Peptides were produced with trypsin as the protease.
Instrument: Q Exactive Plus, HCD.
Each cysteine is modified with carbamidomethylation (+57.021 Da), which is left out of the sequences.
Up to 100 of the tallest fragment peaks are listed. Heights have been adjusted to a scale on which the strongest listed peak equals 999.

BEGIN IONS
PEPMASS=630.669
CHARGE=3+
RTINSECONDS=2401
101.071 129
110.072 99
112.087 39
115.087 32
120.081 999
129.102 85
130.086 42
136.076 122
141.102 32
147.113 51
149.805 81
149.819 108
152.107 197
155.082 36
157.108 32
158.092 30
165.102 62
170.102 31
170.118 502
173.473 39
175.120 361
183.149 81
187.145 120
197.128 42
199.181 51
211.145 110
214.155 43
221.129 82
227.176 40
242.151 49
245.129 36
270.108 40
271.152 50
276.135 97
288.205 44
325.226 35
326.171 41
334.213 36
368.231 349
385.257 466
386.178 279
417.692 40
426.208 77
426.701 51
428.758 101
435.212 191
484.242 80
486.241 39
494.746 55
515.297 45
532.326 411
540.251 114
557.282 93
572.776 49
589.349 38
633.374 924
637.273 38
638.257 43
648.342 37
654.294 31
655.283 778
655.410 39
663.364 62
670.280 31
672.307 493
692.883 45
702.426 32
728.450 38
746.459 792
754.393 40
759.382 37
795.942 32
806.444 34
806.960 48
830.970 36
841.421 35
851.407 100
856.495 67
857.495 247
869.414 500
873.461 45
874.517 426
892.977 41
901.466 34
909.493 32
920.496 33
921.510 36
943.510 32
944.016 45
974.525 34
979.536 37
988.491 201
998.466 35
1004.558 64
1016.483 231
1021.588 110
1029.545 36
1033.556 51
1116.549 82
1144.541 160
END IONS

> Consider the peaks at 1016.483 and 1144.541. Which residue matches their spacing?
Observed 128.058, residue mass 128.059, matched to glutamine (Q).

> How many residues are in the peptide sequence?
15 residues long.

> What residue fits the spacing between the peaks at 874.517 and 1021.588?
Observed difference: 147.071. Matching residue: phenylalanine (F). Residue mass: 147.068.

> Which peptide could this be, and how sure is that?
DNRPGDK(+86.04)FQLTFPLR, fairly confident, 90%

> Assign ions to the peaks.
{"101.07": "imm(Q)", "112.09": "imm(R-NH3)", "120.08": "imm(F)", "155.08": "PG internal", "157.11": "y1-H2O", "158.09": "y1-NH3", "175.12": "y1", "183.15": "PL-CO internal", "211.15": "PL internal", "214.16": "QL-CO internal", "242.15": "QL internal", "245.13": "FP internal", "270.11": "PGD internal", "271.15": "NR internal", "276.14": "FQ internal", "288.21": "y2", "368.23": "y3-NH3", "385.26": "y3", "386.18": "b3", "426.21": "b7-H2O(2+)", "426.70": "b7-NH3(2+)", "428.76": "y7-H2O(2+)", "435.21": "b7(2+)", "484.24": "PGDK(+86.04) internal", "515.30": "y4-NH3", "532.33": "y4", "540.25": "b5", "572.78": "b9(2+)", "633.37": "y5", "637.27": "b6-H2O", "638.26": "b6-NH3", "655.28": "b6", "728.45": "y6-H2O", "746.46": "y6", "830.97": "y13(2+)", "841.42": "a7", "851.41": "b7-H2O", "857.50": "y7-NH3", "869.41": "b7", "874.52": "y7", "988.49": "a8", "998.47": "b8-H2O", "1004.56": "y8-NH3", "1016.48": "b8", "1021.59": "y8", "1116.55": "a9", "1144.54": "b9"}

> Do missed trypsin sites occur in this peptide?
Missed sites: 0.

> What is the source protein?
Neuronal pentraxin-1 (Nptx1, Q62443), residues 221 to 235.